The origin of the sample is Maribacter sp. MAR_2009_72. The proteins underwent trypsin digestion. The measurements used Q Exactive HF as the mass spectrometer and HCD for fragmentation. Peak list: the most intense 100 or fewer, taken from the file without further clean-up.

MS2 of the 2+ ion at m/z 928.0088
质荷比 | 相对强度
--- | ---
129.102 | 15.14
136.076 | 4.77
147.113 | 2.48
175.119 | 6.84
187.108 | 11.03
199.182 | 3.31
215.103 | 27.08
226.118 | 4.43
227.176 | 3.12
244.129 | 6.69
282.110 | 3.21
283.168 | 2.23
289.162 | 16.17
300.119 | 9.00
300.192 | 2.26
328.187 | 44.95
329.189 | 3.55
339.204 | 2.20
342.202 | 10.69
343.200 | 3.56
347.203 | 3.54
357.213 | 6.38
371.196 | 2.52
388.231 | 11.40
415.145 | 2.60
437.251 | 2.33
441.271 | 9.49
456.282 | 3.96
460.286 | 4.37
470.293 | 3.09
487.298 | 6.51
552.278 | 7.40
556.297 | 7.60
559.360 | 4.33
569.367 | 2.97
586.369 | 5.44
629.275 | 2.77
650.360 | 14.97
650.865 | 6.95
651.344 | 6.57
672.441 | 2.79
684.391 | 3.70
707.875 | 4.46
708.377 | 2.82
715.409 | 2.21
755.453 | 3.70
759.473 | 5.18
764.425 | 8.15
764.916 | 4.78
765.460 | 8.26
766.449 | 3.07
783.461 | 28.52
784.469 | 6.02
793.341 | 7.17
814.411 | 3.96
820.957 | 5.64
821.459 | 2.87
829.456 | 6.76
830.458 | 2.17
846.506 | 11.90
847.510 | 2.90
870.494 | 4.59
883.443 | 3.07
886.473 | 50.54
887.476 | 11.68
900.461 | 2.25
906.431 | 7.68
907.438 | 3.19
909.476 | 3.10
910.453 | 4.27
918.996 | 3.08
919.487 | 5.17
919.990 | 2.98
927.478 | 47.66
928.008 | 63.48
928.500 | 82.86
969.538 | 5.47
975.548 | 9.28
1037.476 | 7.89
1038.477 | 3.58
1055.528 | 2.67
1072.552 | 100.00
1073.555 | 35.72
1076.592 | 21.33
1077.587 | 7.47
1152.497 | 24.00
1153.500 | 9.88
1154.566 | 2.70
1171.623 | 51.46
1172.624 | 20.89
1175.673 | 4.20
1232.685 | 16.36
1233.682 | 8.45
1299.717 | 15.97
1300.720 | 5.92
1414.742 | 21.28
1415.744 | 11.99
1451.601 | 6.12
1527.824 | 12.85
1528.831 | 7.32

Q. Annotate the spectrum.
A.
175.119 → y1
289.162 → y3
388.231 → y4
487.298 → y5
586.369 → y6
715.409 → y7
829.456 → y8
886.473 → y9
1072.552 → y10
1171.623 → y11
1299.717 → y12
650.360 → y12 2+
1414.742 → y13
707.875 → y13 2+
1527.824 → y14
764.425 → y14 2+
820.957 → y15 2+
870.494 → y16 2+
215.103 → b2
328.187 → b3
441.271 → b4
556.297 → b5
684.391 → b6
783.461 → b7
969.538 → b8
1055.528 → y10-NH3
187.108 → a2
300.192 → a3
918.996 → precursor-H2O 2+
919.487 → precursor-NH3 2+
928.008 → precursor 2+
199.182 → internal-IL-CO
227.176 → internal-IL
244.129 → internal-DK
342.202 → internal-ILD
343.200 → internal-DKV
357.213 → internal-LDK
456.282 → internal-LDKV
470.293 → internal-ILDK
329.189 → b3 isotope
650.865 → y12 2+ isotope
708.377 → y13 2+ isotope
784.469 → b7 isotope
821.459 → y15 2+ isotope
830.458 → y8 isotope
887.476 → y9 isotope
919.990 → precursor-NH3 2+ isotope
1073.555 → y10 isotope
1172.624 → y11 isotope
1300.720 → y12 isotope
1415.744 → y13 isotope
1528.831 → y14 isotope

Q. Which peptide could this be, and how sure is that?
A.
* DVILDKVWGNEVVVGGR (prob. 99%)

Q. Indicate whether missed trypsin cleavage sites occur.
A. 1 found, after K6.